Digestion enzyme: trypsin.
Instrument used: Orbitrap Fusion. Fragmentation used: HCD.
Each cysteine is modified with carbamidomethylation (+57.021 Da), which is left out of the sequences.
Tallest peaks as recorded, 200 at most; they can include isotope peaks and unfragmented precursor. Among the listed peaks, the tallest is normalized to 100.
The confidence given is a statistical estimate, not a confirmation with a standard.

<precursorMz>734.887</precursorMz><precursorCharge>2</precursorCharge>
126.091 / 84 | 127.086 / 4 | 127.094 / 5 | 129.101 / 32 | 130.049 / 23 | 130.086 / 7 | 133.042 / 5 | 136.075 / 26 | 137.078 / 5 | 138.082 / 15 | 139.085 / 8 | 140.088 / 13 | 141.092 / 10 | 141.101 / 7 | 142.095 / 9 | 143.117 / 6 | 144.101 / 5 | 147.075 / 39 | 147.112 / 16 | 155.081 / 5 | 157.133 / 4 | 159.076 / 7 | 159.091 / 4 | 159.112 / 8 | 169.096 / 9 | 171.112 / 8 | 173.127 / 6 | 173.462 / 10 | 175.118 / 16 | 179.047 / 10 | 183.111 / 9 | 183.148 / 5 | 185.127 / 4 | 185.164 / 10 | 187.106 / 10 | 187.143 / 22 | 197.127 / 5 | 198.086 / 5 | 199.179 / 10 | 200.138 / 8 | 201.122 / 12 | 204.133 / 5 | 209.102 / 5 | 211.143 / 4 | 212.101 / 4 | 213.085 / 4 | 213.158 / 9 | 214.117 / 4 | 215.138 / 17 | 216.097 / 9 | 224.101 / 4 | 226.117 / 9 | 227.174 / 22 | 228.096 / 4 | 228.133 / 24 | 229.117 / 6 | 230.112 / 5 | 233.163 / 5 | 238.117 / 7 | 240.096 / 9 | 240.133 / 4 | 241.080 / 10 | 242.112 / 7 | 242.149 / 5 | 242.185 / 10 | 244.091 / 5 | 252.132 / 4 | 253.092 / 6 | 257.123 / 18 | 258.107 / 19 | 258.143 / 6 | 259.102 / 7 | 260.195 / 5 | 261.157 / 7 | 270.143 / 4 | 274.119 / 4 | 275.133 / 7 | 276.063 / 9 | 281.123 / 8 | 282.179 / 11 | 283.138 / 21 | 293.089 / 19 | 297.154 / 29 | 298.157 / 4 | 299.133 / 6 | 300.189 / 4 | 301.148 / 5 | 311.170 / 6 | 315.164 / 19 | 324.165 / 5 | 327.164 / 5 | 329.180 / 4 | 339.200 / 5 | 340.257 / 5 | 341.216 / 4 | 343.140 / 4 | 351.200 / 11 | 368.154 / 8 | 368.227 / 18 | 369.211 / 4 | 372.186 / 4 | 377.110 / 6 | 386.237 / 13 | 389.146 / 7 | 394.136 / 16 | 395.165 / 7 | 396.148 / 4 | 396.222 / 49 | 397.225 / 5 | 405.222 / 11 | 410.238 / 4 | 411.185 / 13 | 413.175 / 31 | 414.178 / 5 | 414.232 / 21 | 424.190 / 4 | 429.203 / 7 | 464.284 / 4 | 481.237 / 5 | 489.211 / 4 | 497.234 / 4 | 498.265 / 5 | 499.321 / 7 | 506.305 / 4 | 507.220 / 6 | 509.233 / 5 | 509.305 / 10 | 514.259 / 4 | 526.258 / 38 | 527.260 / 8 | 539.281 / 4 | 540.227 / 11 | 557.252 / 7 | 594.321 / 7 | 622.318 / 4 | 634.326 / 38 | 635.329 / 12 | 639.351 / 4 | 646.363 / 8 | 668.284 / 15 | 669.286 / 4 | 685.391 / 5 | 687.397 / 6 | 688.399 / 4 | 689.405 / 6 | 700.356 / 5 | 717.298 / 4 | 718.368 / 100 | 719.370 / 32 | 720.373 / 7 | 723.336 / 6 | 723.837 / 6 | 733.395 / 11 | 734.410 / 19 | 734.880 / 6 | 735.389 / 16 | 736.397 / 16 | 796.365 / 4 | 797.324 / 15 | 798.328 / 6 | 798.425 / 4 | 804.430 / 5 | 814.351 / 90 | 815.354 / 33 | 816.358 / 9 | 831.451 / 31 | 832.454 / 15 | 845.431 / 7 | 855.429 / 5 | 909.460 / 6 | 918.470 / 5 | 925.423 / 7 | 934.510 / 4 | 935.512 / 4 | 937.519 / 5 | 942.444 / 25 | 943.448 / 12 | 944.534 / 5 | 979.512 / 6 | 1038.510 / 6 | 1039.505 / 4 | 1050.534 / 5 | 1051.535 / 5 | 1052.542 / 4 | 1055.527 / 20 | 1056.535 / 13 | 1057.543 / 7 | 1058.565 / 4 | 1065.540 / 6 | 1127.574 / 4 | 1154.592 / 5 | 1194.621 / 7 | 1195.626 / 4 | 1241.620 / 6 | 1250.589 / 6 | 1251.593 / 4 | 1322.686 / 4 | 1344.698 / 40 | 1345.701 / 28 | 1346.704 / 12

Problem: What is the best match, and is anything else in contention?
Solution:
1. GGLSVIKPPTDEQQ, very high, 99%

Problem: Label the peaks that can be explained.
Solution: y(1)-NH3 at 130.049, y(1) at 147.075, a(3) at 200.138, b(3) at 228.133, int. GLS-H2O at 240.133, y(2)-H2O at 257.123, y(2)-NH3 at 258.107, int. GLS at 258.143, y(2) at 275.133, int. LSV-H2O at 282.179, b(4)-H2O at 297.154, b(4)-H2O M+1 at 298.157, int. LSV at 300.189, b(4) at 315.164, a(5) at 386.237, b(5)-H2O at 396.222, b(5)-H2O M+1 at 397.225, int. PPTD at 411.185, b(5) at 414.232, b(6)-H2O at 509.305, int. PPTDE at 540.227, int. PPTDEQ at 668.284, int. PPTDEQ M+1 at 669.286, y(6) at 717.298, precursor^2 at 734.880, y(7)-NH3 at 797.324, y(7)-NH3 M+1 at 798.328, y(7) at 814.351, y(7) M+1 at 815.354, y(7) M+2 at 816.358, y(8)-NH3 at 925.423, y(8) at 942.444, y(8) M+1 at 943.448, y(9)-NH3 at 1038.510, y(9)-NH3 M+1 at 1039.505, y(9) at 1055.527, y(9) M+1 at 1056.535, y(9) M+2 at 1057.543, y(10) at 1154.592, b(12) at 1194.621, b(12) M+1 at 1195.626, y(11) at 1241.620, b(13) at 1322.686